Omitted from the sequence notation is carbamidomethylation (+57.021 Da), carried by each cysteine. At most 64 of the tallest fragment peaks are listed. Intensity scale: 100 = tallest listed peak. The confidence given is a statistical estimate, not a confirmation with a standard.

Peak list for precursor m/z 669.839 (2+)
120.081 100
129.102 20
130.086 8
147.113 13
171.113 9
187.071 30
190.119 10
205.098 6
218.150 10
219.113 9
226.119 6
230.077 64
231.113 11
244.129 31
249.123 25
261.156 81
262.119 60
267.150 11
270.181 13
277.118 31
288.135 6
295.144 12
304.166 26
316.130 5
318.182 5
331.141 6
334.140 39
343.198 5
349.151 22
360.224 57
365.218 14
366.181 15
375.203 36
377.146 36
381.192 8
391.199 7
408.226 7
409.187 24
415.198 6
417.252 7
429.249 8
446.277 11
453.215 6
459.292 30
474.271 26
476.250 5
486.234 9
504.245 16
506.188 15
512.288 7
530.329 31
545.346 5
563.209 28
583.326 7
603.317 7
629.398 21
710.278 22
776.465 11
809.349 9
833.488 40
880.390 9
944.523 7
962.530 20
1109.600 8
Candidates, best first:
1) [Carbamyl]-GEFEGFVAVVNK (prob. 99%)
Modifications: carbamylation on the N-terminus
Elemental formula: C61H91N15O19
Calculated monoisotopic mass: 1337.6616 Da
Share of listed intensity explained: 74%
From protein: Dipeptidyl peptidase 3 (DPP3, Q9NY33)
Protein's organism: Homo sapiens
Precursor neutral mass: 1337.663 Da
Order taken from the database: G1-E2
Marked peaks:
mz,ion
120.081,Imm-F
261.156,y(2)
230.077,b(2)
360.224,y(3)
833.488,y(8)
334.140,int(FEG)
375.203,int(GFVA)
377.146,b(3)
244.129,y(2)-NH3
530.329,y(5)
277.118,int(EF)
187.071,int(EG)
459.292,y(4)
563.209,b(5)
304.166,int(GFV)
249.123,int(EF-CO)
349.151,a(3)
710.278,b(6)
629.398,y(6)
962.530,y(9)
129.102,y(1)-H2O
506.188,b(4)
270.181,int(VAV)
147.113,y(1)
776.465,y(7)
880.390,b(8)
809.349,b(7)
171.113,int(VA)
1109.600,y(10)
130.086,y(1)-NH3
417.252,y(8)^2
944.523,y(9)-H2O
205.098,int(GF)
316.130,int(FEG-H2O)
343.198,y(3)-NH3
318.182,int(FVA)

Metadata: The specimen is from Homo sapiens. Conditions of this sample: clinical group: histologically normal; time: adult; material: CD4+ T cells; extract: basic reversed-phase peptide fractionation; method: basic reversed-phase fractionation, LTQ Orbitrap Elite; fraction: 09. The digestion used trypsin. Fragmentation method: HCD.